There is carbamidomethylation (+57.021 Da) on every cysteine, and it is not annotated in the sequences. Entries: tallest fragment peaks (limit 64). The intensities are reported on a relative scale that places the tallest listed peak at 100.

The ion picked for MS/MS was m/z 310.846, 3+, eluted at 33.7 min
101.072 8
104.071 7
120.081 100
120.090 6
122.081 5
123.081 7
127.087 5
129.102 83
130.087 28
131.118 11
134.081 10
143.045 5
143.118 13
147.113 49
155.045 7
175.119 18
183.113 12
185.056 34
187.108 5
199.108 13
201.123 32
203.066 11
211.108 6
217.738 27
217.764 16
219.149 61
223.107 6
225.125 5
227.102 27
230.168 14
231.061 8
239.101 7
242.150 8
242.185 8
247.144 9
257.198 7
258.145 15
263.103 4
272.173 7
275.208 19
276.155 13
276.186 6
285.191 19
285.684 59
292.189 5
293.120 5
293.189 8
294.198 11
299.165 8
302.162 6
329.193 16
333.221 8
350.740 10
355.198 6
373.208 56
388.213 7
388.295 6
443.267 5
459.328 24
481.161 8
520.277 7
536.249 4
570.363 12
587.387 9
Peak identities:
y1+ 147.113
y2+ 275.208
y3+ 388.295
y4+ 459.328
y4++ 230.168
y5+ 587.387
y5++ 294.198
y6++ 350.740
b2+ 231.061
y1-H2O+ 129.102
y1-NH3+ 130.087
y2-H2O+ 257.198
y5-NH3+ 570.363
y5-NH3++ 285.684
a2+ 203.066
Imm-Q 101.072
Likeliest peptide: DDLQAIKK
Est. probability: 99%
Other possibilities: none in contention
Theoretical neutral mass: 929.5182 Da; Matched intensity: 34%; Cleavages seen: 6 of 7; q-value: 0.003; Protein match: Heterogeneous nuclear ribonucleoproteins C1/C2 (HNRNPC, P07910); Position in protein: 191-198; Species: Homo sapiens; Cleavage: one end was not made by the enzyme

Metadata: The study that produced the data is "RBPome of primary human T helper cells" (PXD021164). The sample material stems from Homo sapiens. The study maps RNA-binding proteins (the RBPome) of primary T helper cells by UV crosslinking followed by oligo-dT RNA interactome capture and orthogonal organic phase separation. This human RNA interactome capture subset compares UV-crosslinked with non-crosslinked CD4+ T cell blasts cultured under TH0 conditions from separate donors, plus one induced regulatory T cell sample. Sample details: material: CD4+ T helper cells (TH0 culture); treatment: UV crosslinking; extract: oligo-dT RNA interactome capture eluate, RNase treated. enzyme=trypsin. Run on Q Exactive HF, fragmented with HCD.